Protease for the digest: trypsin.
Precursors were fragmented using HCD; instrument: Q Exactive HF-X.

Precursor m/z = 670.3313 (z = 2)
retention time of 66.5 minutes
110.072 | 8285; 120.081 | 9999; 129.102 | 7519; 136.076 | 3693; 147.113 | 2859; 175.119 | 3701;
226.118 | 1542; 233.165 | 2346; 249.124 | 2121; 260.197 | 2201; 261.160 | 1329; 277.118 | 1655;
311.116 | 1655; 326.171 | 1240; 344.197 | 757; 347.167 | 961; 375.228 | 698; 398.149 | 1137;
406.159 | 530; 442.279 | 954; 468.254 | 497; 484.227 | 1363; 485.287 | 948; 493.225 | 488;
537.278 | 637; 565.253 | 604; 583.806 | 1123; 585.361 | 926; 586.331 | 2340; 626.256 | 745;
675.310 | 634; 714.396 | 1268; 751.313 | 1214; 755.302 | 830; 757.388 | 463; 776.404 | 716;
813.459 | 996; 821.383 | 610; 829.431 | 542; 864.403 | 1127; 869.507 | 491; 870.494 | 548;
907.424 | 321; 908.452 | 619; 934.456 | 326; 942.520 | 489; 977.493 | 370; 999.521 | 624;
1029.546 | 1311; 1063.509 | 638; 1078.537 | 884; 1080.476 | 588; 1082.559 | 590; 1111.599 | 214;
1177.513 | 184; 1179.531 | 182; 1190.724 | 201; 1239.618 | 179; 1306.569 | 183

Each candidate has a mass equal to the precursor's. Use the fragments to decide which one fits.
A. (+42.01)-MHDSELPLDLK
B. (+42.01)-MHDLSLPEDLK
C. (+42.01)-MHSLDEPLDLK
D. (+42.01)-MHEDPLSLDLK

Chosen: C ((+42.01)-MHSLDEPLDLK). Looking at matched b and y ions, we get 9 for A, 9 for B, 14 for C and 7 for D.

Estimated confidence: 99%
Interpreted peaks:
m/z 147.113: y(1)+
m/z 260.197: y(2)+
m/z 375.228: y(3)+
m/z 585.361: y(5)+
m/z 714.396: y(6)+
m/z 829.431: y(7)+
m/z 942.520: y(8)+
m/z 1029.546: y(9)+
m/z 583.806: y(10)++
m/z 311.116: b(2)+
m/z 398.149: b(3)+
m/z 626.256: b(5)+
m/z 755.302: b(6)+
m/z 1080.476: b(9)+
m/z 129.102: y(1)-H2O+
m/z 493.225: b(4)-H2O+
m/z 326.171: internal PLD
m/z 110.072: immonium H